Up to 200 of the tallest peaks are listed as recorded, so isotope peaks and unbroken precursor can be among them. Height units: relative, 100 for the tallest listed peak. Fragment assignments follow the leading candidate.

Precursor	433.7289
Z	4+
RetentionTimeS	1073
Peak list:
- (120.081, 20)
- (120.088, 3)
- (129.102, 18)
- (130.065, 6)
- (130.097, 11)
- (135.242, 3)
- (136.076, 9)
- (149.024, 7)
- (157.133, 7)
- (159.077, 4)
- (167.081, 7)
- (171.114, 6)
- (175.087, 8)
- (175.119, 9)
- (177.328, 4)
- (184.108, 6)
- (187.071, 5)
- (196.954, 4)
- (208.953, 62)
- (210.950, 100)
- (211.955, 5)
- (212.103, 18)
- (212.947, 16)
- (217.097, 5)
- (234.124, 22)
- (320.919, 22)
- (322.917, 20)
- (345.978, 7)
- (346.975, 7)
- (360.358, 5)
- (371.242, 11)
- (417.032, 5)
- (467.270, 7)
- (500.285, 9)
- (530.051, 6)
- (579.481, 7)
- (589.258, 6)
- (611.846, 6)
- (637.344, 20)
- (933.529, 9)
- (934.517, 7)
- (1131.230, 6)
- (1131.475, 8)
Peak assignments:
- immonium F, 120.081
- y1, 175.119
- a2, 234.124
- y3, 371.242
- y8^2, 467.270
- y4, 500.285
- y5, 637.344
- y8, 933.529
Possible peptides:
#1 NFPNPTQPAKHEPVR | 90%
Molecular formula: C77H118N24O22
Calculated monoisotopic mass: 1730.8853 Da
Explained intensity: 20%
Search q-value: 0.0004
Neutral mass: 1730.886 Da
Order not shown by the fragments: N1-Q7, P8-K10, P13-V14

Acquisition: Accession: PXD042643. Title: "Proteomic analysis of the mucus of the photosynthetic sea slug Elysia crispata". Sample species: Elysia crispata. Sample conditions: material: mucus; time: adult. Digestion enzyme: trypsin. Peptides were fragmented with HCD and the spectra were recorded on Q Exactive.